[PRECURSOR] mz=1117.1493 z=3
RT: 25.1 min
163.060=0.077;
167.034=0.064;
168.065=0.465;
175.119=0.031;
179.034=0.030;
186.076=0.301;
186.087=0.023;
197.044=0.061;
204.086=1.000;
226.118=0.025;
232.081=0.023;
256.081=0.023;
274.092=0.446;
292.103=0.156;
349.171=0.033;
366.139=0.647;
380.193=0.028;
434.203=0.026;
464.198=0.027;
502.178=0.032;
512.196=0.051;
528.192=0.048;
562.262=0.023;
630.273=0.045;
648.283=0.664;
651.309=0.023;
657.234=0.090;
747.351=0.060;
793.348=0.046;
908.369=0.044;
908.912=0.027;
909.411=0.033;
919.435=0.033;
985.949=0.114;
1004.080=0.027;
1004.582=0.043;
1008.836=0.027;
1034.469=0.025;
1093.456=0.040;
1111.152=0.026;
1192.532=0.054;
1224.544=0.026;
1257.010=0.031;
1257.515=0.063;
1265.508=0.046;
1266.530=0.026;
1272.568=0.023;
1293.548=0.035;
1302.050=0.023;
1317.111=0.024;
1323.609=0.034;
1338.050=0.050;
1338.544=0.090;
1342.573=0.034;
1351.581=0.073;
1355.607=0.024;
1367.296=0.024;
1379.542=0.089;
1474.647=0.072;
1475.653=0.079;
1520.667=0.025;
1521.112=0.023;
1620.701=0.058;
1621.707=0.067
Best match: NAEQN(-17.03)GPVDGQGDNPGPQAAEQGTDTAVPSDSDK (prob. 0.20); or NAEQ(-17.03)NGPVDGQGDNPGPQAAEQGTDTAVPSDSDK (prob. 0.10)
Same sequence; the site is what is uncertain.
Precursor neutral mass: 3348.426 Da
Peak assignments, taking the likeliest candidate:
648.283 y6
985.949 y20^2
1379.542 b14
747.351 y7
1192.532 y12
793.348 b8
1265.508 b13
630.273 y6-18
908.369 b9
1093.456 b11
349.171 y3
919.435 y9
909.411 y18^2 M+1
502.178 int. PSDSD
380.193 int. PGPQ
464.198 y4
908.912 y18^2
1111.152 p-18^3
1034.469 y10
1520.667 y15
186.087 b2

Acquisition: The protease here was trypsin. MS/MS fragmentation: HCD.